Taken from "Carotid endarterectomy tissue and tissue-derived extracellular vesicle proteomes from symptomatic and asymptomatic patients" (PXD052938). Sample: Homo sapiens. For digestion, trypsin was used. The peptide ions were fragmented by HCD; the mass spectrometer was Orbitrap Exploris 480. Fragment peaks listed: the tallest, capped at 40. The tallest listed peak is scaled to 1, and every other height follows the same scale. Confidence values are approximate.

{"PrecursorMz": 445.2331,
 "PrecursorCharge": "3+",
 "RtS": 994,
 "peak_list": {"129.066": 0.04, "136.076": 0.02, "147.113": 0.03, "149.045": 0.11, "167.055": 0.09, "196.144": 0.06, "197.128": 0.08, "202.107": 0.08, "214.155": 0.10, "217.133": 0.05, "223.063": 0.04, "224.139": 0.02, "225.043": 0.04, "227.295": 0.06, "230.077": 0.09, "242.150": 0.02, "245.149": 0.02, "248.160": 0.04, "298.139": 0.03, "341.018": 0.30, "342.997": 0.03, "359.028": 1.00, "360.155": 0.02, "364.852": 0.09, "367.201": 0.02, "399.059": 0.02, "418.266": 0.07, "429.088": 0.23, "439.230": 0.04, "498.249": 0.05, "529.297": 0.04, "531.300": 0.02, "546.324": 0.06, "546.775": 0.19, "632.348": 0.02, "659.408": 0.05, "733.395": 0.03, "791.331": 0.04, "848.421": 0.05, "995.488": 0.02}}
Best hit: QIPFDTTNNRK
Conf.: 0.99
Other possibilities: none
Share of listed intensity explained: 21%
Backbone bonds with an ion: 7 of 10
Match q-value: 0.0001
Protein: Integrin alpha-8 (ITGA8, P53708)
Measured neutral mass: 1332.677 Da
Peaks accounted for: 147.11 [y1], 214.16 [a2], 224.14 [b2-H2O], 242.15 [b2], 364.85 [y9³⁺], 367.20 [y6²⁺], 439.23 [precursor-H2O³⁺], 498.25 [y8²⁺], 531.30 [y4], 546.78 [y9²⁺], 632.35 [y5], 733.40 [y6], 848.42 [y7], 995.49 [y8]